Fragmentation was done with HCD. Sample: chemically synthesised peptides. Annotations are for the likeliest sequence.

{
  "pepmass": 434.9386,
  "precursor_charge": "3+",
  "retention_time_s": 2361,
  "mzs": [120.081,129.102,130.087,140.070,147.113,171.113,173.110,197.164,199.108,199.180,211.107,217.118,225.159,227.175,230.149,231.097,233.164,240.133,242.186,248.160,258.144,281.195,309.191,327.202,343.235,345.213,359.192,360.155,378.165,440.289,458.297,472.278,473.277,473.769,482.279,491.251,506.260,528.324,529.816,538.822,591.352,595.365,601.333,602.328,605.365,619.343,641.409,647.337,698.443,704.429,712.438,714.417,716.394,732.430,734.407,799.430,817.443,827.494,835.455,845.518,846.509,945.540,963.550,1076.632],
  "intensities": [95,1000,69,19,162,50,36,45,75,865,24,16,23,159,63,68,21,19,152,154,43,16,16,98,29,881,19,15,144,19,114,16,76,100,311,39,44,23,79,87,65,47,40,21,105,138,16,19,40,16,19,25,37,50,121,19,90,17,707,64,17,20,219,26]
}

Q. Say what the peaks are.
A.
- F immonium, 120.081
- y1-H2O, 129.102
- y1-NH3, 130.087
- y1, 147.113
- int. PT-CO, 171.113
- y3^2, 173.110
- int. PT, 199.108
- a2, 199.180
- b2, 227.175
- y2-H2O, 230.149
- int. TE, 231.097
- int. IK, 242.186
- y2, 248.160
- y3-H2O, 327.202
- int. IKT, 343.235
- y3, 345.213
- y6-NH3^2, 359.192
- int. TEF-H2O, 360.155
- int. TEF, 378.165
- y4-H2O, 440.289
- y4, 458.297
- int. IKTE, 472.278
- y8-H2O^2, 473.277
- y8-NH3^2, 473.769
- y8^2, 482.279
- int. TEFL, 491.251
- int. KTEF, 506.260
- b9^2, 528.324
- y9-H2O^2, 529.816
- y9^2, 538.822
- y10^2, 595.365
- y5, 605.365
- b6, 698.443
- y6-H2O, 716.394
- y6, 734.407
- y7-H2O, 817.443
- b7-H2O, 827.494
- y7, 835.455
- b7, 845.518
- y8-H2O, 945.540
- y8, 963.550
- y9, 1076.632

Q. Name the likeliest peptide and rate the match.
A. LIIKTEFLPTK - 99%

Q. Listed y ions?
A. y1, y2, y3, y4, y5, y6, y7, y8, y9 and y10.

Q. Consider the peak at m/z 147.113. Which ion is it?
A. For m/z 147.113, the assignment is y1: the last residue (K), charge 1+.